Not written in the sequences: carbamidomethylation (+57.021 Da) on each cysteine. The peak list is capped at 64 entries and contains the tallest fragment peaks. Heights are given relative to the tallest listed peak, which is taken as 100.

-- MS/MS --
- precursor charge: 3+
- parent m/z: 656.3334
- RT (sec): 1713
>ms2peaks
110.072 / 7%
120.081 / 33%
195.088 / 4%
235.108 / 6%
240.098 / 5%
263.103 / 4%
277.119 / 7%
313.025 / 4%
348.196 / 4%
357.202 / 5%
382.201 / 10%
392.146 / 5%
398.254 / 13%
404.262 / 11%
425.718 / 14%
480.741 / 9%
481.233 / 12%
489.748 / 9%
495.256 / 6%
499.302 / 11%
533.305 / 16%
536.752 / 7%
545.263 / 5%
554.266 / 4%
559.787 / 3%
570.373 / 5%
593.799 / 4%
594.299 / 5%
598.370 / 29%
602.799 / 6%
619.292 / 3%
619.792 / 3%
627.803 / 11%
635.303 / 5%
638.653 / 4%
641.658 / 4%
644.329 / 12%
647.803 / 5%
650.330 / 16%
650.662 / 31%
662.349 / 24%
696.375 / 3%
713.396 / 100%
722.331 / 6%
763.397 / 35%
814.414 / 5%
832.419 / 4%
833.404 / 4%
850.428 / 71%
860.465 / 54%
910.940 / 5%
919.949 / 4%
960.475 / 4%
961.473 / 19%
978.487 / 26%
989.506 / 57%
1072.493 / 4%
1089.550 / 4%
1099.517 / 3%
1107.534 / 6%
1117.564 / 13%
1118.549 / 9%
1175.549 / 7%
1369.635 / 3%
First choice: RLQTVDFEQSTEETRK [near certain]
Modifications: none | Chemical formula: C82H135N25O31 | Theoretical neutral mass: 1965.9756 Da | Mass error: +1.4 ppm | Explained intensity: 85% | Backbone bonds with an ion: 12 of 15 | Source protein: Serpin B11 (SERPINB11, Q96P15) | Location: 132-147 | Measured neutral mass: 1965.978 Da | Order taken from the database: R1-Q3, T14-R15
Labelled peaks: 120.081: imm(F), 235.108: internal-DF-CO, 263.103: internal-DF, 277.119: internal-FE, 348.196: b_6-H2O^2, 357.202: b_6^2, 382.201: y_6^2, 392.146: internal-DFE, 398.254: b_3, 404.262: y_3, 425.718: y_7^2, 480.741: y_8-H2O^2, 481.233: y_8-NH3^2, 489.748: y_8^2, 495.256: b_8^2, 499.302: b_4, 533.305: y_4, 545.263: y_9-H2O^2, 554.266: y_9^2, 570.373: a_5, 593.799: b_10-H2O^2, 594.299: b_10-H2O^2 M+1, 598.370: b_5, 602.799: b_10^2, 619.292: y_10-NH3^2, 619.792: y_10-NH3^2 M+1, 627.803: y_10^2, 650.330: parent-H2O^3, 650.662: parent-NH3^3, 662.349: y_5, 696.375: b_6-NH3, 713.396: b_6, 763.397: y_6, 832.419: y_7-H2O, 833.404: y_7-NH3, 850.428: y_7, 860.465: b_7, 910.940: b_15^2, 960.475: y_8-H2O, 978.487: y_8, 989.506: b_8, 1107.534: y_9, 1117.564: b_9, 1369.635: y_11

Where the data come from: Sample from Homo sapiens. Ion dissociation was performed by HCD.